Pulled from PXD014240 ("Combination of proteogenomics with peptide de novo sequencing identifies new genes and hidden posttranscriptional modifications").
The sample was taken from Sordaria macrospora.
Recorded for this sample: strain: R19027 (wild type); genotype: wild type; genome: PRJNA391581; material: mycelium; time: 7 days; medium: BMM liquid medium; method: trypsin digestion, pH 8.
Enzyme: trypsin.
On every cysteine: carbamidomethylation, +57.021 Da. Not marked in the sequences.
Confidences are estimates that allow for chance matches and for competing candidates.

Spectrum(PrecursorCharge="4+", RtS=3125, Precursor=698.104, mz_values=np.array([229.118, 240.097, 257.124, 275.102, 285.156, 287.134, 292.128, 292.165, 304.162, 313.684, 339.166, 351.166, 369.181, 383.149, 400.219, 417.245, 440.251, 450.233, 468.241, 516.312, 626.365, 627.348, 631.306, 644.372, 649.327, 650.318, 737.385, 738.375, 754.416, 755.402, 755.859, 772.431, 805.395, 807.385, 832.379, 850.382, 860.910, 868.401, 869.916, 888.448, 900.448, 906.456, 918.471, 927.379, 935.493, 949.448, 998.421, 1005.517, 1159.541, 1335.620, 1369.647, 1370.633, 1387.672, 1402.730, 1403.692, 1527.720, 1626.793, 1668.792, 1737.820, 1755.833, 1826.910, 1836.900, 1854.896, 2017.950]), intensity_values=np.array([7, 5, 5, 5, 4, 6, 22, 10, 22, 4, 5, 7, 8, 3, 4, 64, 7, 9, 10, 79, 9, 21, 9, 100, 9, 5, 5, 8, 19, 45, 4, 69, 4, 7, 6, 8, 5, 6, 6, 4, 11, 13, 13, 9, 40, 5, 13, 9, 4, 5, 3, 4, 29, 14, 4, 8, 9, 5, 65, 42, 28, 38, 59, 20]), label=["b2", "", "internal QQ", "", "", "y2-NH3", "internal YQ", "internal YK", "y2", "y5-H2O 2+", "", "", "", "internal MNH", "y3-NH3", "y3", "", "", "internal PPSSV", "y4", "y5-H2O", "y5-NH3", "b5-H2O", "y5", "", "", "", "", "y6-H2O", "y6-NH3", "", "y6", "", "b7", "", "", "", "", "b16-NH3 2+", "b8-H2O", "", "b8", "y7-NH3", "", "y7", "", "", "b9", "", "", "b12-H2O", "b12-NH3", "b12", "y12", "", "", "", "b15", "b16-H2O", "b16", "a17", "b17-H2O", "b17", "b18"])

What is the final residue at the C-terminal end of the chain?
The residue is arginine (R).

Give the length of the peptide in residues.
It contains 24 residues.

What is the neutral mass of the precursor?
It is 2788.387 Da, since (m/z − 1.00728) × 4 gives that value.

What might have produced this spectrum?
IDYKEGTVVMNHPPSSVYQQVIER
Conf.: 0.99
Lower-ranked matches: none

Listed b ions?
b2, b7, b8, b9, b12, b15, b16, b17 and b18.

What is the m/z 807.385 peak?
The peak at m/z 807.385 is the ion b7, which here means the first 7 residues (IDYKEGT), charge 1+.

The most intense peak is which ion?
m/z 644.372 is assigned as y5, that is, the last 5 residues (QVIER), charge 1+.

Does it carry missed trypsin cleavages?
1; cleavage was missed after K4.